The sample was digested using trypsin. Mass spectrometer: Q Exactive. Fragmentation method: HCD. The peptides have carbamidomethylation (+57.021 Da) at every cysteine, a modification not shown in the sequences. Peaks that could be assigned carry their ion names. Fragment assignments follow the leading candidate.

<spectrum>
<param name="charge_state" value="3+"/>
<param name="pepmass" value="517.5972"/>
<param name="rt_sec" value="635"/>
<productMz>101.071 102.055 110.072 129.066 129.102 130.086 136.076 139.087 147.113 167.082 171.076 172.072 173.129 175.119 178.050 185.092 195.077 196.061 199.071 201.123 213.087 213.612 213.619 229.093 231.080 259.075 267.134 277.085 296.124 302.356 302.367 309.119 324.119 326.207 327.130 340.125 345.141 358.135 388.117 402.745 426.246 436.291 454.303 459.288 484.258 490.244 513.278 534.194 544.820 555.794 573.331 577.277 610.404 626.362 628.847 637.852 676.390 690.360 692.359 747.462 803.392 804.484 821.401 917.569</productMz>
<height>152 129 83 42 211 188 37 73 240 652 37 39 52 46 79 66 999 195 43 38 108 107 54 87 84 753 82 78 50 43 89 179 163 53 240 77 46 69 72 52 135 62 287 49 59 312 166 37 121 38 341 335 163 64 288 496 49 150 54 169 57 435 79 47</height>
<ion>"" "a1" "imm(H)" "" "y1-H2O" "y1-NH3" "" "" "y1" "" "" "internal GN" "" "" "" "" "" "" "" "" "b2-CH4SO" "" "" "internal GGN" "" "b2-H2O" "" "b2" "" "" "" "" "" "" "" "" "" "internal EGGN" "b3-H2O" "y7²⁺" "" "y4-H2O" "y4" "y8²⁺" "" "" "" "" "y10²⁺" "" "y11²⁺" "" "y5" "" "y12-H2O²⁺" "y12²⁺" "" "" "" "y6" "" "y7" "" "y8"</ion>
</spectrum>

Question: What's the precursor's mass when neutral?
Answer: 1549.770 Da, found by subtracting 1.00728 from the m/z and multiplying the difference by 3.

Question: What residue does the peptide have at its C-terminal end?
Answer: K, that is, lysine.

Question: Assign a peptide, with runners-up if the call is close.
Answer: EM[Oxidation]EGGNIGHRPPLK, probability 99%

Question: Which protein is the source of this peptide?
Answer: Glutamine synthetase (glnA_1, A0A128UQH5), residues 164 to 177 (not unique: other genes encoding it, 1).

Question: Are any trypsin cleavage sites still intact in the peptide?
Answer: Missed sites: 0.